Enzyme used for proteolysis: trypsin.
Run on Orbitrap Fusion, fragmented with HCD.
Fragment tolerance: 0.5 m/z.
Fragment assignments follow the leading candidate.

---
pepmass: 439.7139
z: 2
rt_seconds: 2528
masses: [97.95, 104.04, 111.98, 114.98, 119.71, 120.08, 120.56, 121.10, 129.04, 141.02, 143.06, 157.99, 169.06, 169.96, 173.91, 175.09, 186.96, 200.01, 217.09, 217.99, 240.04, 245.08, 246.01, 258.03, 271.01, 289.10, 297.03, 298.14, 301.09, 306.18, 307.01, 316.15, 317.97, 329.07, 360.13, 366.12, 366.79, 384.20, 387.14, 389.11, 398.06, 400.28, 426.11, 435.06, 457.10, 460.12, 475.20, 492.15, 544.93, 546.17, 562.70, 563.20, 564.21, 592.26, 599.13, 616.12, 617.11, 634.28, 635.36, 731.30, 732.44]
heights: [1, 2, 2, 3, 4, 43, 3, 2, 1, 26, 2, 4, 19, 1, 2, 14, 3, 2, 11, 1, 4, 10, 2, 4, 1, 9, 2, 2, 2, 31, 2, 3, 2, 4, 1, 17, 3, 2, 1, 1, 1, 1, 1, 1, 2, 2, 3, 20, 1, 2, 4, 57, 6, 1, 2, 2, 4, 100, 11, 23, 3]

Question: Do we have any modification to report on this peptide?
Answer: No, none.

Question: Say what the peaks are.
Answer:
104.04 M immonium
157.99 y1-17
175.09 y1
217.09 a2
245.08 b2
289.10 y2-17
306.18 y2
316.15 b3
366.12 y7^2+
475.20 y4-17
492.15 y4
546.17 y5-17
563.20 y5
564.21 y5 iso1
634.28 y6
635.36 y6 iso1
731.30 y7
732.44 y7 iso1

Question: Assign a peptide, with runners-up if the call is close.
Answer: FPAAGEMR (high, 99%)

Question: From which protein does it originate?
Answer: Probable UDP-N-acetylglucosamine--peptide N-acetylglucosaminyltransferase SEC (SEC, Q9M8Y0), residues 805 to 812 (not unique: other genes encoding it, 3).

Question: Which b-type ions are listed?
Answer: b2 and b3.

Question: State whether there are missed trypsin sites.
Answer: No, none.